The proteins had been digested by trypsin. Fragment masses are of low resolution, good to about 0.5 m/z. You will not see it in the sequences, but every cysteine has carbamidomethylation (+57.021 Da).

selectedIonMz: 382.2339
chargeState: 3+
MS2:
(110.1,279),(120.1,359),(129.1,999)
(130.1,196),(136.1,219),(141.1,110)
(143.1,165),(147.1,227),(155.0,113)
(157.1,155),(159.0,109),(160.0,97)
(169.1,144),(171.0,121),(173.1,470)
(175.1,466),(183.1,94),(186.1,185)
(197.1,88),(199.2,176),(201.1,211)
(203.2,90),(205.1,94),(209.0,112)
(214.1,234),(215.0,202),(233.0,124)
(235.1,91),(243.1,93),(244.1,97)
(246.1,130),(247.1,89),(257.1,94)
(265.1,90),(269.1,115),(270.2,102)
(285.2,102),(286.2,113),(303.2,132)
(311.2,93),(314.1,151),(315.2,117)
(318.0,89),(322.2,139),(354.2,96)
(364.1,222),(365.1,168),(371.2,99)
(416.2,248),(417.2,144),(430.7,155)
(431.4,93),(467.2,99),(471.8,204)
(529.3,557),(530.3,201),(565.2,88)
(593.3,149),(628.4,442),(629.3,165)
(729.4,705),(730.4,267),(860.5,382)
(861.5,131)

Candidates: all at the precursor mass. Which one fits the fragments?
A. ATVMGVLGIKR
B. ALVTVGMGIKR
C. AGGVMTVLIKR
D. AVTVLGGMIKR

The answer is AGGVMTVLIKR, option C. In terms of matched b and y ions, the counts are 6 for A, 7 for B, 15 for C and 7 for D.

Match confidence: confident
Matched peaks:
mz,ion
129.1,b2+
157.1,y1-H2O+
175.1,y1+
186.1,b3+
257.1,a4+
285.2,b4+ or y2-H2O+
286.2,y2-NH3+
303.2,y2+
416.2,y3+
430.7,y7++
529.3,y4+
530.3,y4+ 13C
628.4,y5+
629.3,y5+ 13C
729.4,y6+
730.4,y6+ 13C
860.5,y7+
861.5,y7+ 13C